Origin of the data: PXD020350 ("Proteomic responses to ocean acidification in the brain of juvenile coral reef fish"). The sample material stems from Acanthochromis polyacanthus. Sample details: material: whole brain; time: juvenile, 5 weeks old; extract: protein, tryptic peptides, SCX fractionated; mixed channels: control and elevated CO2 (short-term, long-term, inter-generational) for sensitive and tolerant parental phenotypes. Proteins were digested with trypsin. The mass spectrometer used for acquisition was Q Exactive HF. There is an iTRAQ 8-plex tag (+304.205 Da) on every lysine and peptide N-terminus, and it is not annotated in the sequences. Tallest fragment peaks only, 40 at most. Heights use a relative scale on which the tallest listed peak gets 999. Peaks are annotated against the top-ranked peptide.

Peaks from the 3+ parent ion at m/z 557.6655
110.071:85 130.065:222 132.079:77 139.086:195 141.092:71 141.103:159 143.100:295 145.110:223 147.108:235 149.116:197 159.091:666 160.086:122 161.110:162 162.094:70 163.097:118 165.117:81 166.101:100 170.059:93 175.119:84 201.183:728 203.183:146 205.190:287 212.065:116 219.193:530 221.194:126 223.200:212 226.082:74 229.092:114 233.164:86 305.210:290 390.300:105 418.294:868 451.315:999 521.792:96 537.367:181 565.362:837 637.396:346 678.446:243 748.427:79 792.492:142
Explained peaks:
451.315 y1
418.294 b1
565.362 b2
159.091 imm(W)
637.396 y2
305.210 whole tag
678.446 b3
537.367 a2
792.492 b4
229.092 int(NN)
390.300 a1
748.427 y3-17
Likeliest peptide: LFINNQWK
Assignment confidence: very high
Monoisotopic mass: 1669.9765 Da
Mass error: -1.1 ppm
Intensity explained: 49%
Bond coverage: 6 of 7
Order not shown by the fragments: N5-Q6